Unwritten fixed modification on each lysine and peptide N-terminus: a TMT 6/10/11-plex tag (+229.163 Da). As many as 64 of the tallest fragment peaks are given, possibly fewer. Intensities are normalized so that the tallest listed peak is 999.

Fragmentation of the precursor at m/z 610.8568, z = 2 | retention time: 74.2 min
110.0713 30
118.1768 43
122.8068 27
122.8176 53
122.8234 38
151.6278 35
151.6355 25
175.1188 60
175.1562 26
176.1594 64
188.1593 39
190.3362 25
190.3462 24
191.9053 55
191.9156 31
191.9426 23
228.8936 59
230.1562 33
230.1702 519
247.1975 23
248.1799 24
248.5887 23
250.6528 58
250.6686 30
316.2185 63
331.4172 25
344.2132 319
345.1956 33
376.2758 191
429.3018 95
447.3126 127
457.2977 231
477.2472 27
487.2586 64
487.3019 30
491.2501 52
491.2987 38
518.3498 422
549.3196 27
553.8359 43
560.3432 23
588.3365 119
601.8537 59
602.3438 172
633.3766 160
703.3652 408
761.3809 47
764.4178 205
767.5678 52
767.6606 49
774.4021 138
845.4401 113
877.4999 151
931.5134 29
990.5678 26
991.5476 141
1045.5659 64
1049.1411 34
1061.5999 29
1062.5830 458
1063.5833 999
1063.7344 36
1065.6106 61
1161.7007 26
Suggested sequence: NLMDAAK (99%)
Chemical formula: C47[13C]8H95N11[15N]2O15S | Theoretical neutral mass: 1219.7000 Da | Explained intensity: 52% | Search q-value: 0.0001 | Source protein: ABC transporter permease (BWR10_00360, A0A2A5L2G2) | Protein positions: 116-122
Annotated peaks: 230.17: cleaved tag | 316.22: a1 | 344.21: b1 | 376.28: y1 | 429.30: a2 | 447.31: y2 | 457.30: b2 | 518.35: y3 | 560.34: a3 | 588.34: b3 | 601.85: p-H2O²⁺ | 602.34: p-NH3²⁺ | 633.38: y4 | 703.37: b4 | 764.42: y5 | 774.40: b5 | 845.44: b6 | 877.50: y6

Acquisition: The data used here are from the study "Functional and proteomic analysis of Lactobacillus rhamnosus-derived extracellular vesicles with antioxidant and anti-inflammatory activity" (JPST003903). Origin (species): Lacticaseibacillus rhamnosus. Conditions of this sample: strain: BS-Pro-8 (KCTC 15876BP); material: bacterial vesicles (extracellular vesicles and cell-derived vesicles, pooled); method: TMT 6-plex, nano-LC C18, Orbitrap Exploris 480; tmt channels: extracellular vesicles and cell-derived vesicles. Digestion enzyme: trypsin. Peptide fragmentation: HCD.